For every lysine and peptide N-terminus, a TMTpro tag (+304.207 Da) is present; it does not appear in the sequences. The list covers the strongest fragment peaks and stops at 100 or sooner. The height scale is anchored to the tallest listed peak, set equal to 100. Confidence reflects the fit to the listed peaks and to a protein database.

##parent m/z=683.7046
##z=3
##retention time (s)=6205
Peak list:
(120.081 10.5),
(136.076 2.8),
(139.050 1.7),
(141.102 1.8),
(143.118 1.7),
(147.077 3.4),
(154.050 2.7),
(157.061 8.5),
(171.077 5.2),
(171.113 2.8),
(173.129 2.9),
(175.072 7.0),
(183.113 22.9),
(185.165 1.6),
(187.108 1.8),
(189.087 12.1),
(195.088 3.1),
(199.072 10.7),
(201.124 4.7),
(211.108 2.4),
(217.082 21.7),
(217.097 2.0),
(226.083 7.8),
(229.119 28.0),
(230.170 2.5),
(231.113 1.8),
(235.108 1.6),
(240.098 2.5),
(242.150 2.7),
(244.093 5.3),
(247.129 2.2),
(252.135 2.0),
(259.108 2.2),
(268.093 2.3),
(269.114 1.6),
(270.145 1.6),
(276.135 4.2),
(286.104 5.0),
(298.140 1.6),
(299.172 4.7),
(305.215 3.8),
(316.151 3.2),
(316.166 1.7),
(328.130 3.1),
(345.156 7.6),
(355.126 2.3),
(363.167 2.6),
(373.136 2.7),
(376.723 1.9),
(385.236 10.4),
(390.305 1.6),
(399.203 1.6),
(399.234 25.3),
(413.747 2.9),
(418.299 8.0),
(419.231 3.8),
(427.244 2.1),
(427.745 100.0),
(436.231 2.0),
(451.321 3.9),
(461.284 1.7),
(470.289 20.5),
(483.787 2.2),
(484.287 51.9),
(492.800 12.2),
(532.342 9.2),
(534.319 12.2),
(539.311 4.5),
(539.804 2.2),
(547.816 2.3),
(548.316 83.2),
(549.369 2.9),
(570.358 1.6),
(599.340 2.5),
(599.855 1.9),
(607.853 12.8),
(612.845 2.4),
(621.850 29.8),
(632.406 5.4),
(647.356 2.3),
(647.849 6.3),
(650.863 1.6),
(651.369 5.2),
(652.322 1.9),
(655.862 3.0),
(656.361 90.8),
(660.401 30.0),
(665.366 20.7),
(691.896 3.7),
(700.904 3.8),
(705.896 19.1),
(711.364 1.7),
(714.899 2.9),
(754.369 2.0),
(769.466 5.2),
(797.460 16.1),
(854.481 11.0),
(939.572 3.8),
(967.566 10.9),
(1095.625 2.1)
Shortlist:
- LNQHGIQFSVISSSEV, 0.99
Modifications: only the fixed ones
Mass error: +2.8 ppm
Explained intensity: 79%
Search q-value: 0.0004
Source protein: Saccharopine dehydrogenase-like oxidoreductase (Sccpdh, Q6AY30)
Neutral mass: 2048.092 Da
Explained peaks: 247.129 y2+, 418.299 b1+, 532.342 b2+, 660.401 b3+, 797.460 b4+, 399.234 b4++, 854.481 b5+, 427.745 b5++, 967.566 b6+, 484.287 b6++, 1095.625 b7+, 548.316 b7++, 621.850 b8++, 665.366 b9++, 714.899 b10++, 229.119 y2-H2O+, 316.151 y3-H2O+, 419.231 b5-NH3++, 539.311 b7-H2O++, 539.804 b7-NH3++, 612.845 b8-H2O++, 656.361 b9-H2O++, 705.896 b10-H2O++, 390.305 a1+, 632.406 a3+, 769.466 a4+, 939.572 a6+, 143.118 internal GI-CO, 147.077 internal SS-CO, 157.061 internal SS-H2O, 171.113 internal GI, 173.129 internal IS-CO, 175.072 internal SS, 183.113 internal IS-H2O, 187.108 internal SV, 189.087 internal SE-CO, 195.088 internal HG, 199.072 internal SE-H2O, 201.124 internal IS, 217.082 internal SE, 217.097 internal FS-H2O, 235.108 internal FS, 242.150 internal IQ, 276.135 internal QF, 299.172 internal GIQ, 345.156 internal QFS-H2O, 363.167 internal QFS, 436.231 internal QHGI, 120.081 immonium F, 305.215 tag ion

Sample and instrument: Sample source (organism): Rattus norvegicus. Sample details: material: whole brain. The digest was prepared with trypsin. Instrument = Orbitrap Fusion; fragmentation = HCD.